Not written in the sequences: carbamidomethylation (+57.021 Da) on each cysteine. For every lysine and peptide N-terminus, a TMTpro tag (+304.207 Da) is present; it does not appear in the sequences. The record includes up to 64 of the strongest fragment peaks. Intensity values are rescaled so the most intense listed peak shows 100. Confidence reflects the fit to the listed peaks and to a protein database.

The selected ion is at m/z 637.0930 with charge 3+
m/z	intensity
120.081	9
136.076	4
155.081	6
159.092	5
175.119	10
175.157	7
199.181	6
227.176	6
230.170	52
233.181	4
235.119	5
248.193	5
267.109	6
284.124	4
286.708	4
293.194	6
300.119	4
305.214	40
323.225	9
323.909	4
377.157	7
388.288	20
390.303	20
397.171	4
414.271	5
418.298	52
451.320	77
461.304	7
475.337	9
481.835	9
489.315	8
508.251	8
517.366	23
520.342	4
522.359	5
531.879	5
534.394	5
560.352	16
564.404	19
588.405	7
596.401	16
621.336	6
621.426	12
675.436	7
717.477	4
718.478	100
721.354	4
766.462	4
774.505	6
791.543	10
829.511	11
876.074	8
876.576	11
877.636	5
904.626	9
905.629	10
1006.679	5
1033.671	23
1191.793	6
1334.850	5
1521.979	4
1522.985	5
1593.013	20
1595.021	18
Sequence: LVKLEPGLK (99%)
Mods: only the fixed ones
Theoretical neutral mass: 1908.2594 Da
Mass error: -1.1 ppm
Matched intensity: 51%
Bonds covered: 8 of 8
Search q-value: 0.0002
Measured neutral mass: 1908.257 Da
Fragment annotation: 155.08: PG internal; 284.12: EPG internal; 305.21: whole tag; 390.30: a1; 418.30: b1; 451.32: y1; 475.34: b3^2; 517.37: b2; 531.88: b4^2; 564.40: y2; 596.40: b5^2; 621.43: y3; 675.44: KLE internal; 718.48: y4; 774.51: VKLE internal; 829.51: y5-H2O; 1191.79: b5

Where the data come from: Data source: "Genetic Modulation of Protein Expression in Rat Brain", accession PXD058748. The sample was sourced from Rattus norvegicus. The sample: material: whole brain. The protein sample was treated with trypsin for digestion. Fragment spectra were generated by HCD and measured on Orbitrap Fusion.